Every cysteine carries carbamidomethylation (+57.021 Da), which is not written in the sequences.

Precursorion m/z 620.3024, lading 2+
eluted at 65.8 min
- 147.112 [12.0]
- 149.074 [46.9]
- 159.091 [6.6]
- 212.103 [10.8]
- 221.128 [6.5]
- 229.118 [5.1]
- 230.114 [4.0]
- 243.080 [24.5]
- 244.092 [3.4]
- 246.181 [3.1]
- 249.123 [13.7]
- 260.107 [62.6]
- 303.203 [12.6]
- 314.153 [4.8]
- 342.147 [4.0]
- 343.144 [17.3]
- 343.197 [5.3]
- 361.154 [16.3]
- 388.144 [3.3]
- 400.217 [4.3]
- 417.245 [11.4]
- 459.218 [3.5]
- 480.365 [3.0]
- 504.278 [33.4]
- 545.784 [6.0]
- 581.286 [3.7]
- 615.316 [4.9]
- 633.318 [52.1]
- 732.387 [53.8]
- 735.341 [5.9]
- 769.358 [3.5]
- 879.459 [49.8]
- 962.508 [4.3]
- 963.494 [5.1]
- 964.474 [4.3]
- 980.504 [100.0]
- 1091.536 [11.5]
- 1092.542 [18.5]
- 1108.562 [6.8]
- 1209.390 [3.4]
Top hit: MQTFVESNGVK [strong]
PTMs: none; Molecular formula: C53H86N14O18S; Mass error: -5.1 ppm; Intensity explained: 81%; From protein: Zn-dependent protease (B9G79_13770, A0A1Z3NAS2); Protein positions: 174-184; Species: Bdellovibrio bacteriovorus; Observed mass: 1238.590 Da; Order not fixed by the main ion series: none
Annotation:
y1+ 147.112
internal-QT-H2O 212.103
internal-TF-CO 221.128
internal-VE 229.118
internal-QT 230.114
b2-NH3+ 243.080
y2+ 246.181
internal-TF 249.123
b2+ 260.107
y3+ 303.203
b3-H2O+ 343.144
b3+ 361.154
internal-ESNG 388.144
y4-NH3+ 400.217
y4+ 417.245
y5+ 504.278
y10-H2O++ 545.784
y6-H2O+ 615.316
y6+ 633.318
y7+ 732.387
y8+ 879.459
y9+ 980.504
y10-NH3+ 1091.536
y10+ 1108.562

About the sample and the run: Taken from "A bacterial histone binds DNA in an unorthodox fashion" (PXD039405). Proteins were cut into peptides with trypsin. Fragmentation was done with HCD.